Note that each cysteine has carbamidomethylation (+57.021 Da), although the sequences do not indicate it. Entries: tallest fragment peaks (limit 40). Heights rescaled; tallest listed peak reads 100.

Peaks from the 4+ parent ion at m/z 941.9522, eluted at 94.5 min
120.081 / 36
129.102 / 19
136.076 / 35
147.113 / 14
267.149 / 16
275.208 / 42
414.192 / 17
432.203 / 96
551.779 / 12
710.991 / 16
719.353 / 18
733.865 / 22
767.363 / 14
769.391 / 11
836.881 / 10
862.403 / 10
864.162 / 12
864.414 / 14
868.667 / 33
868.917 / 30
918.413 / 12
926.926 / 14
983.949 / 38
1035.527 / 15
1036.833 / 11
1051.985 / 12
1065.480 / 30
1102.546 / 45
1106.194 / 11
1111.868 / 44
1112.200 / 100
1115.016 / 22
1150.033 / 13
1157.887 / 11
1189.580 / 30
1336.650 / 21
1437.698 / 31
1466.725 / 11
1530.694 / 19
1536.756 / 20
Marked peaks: 120.08 immonium F, 129.10 y1-H2O, 136.08 immonium Y, 147.11 y1, 267.15 a2, 275.21 y2, 414.19 b3-H2O, 432.20 b3, 551.78 y10++, 719.35 y13++, 733.87 b12++, 862.40 b14++, 918.41 b15-NH3++, 926.93 b15++, 983.95 b16++, 1065.48 b17++, 1102.55 y10, 1111.87 y29+++, 1112.20 y29+++ 13C, 1115.02 b18++, 1150.03 y20++, 1189.58 y11, 1336.65 y12, 1437.70 y13, 1466.73 b12, 1536.76 y14
Top hit: FFHPEARFISFSPCENYVVTFSPTGDRGEDKK
ID confidence: good, 90%
Also possible: -
Theoretical neutral mass: 3763.7729 Da; Precursor error: +1.8 ppm; Intensity explained: 78%; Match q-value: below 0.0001; Protein: Eukaryotic translation initiation factor 3 subunit B (LOC113494682, A0A7E5VL21); Position in protein: 248-279; Precursor neutral mass: 3763.780 Da

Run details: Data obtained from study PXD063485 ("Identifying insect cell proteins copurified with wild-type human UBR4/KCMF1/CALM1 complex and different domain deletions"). Organism(s): Trichoplusia ni. Conditions of this sample: strain: High Five cells; material: purified recombinant human UBR4/KCMF1/CALM1 complex with copurified insect proteins; extract: HisTrap affinity and size-exclusion purification. Digestion enzyme: trypsin. Measured on Orbitrap Exploris 480 (HCD).